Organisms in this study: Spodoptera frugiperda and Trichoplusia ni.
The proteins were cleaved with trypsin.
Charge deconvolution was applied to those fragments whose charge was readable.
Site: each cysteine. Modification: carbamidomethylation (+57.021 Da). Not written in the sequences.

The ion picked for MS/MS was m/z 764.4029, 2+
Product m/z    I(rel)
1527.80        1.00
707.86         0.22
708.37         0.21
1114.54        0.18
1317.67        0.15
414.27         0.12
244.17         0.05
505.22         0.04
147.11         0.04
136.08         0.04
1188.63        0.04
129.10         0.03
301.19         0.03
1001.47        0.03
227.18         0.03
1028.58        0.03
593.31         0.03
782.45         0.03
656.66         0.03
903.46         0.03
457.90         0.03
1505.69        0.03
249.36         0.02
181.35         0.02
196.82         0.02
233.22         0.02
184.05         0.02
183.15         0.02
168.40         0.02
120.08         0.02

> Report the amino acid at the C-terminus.
K = lysine.

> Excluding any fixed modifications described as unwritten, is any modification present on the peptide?
No, there is none to report.

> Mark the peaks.
  147.11 y1 +K
  244.17 y2 +P
  301.19 y3 +G
  414.27 y4 +L
  782.45 y7 +RPD
  1028.58 y9 +FV
  1188.63 y10 +C
  1317.67 y11 +E
  707.86 y12(2+) +P
  1114.54 b9
  129.10 y1-18
  183.15 a2
  1527.80 prec
  120.08 imm(F)

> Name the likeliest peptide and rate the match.
LPECFVRPDLGPK (0.99)

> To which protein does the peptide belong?
[histone H3]-dimethyl-L-lysine(9) demethylase (LOC118276070, A0A9R0F6Z2, Spodoptera frugiperda), residues 1766 to 1778 (not unique: other genes encoding it, 3).

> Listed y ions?
y1, y2, y3, y4, y7, y9, y10, y11 and y12.

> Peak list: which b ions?
b9.

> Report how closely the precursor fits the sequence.
That is an error of -0.2 ppm, since the calculated m/z is 764.4030.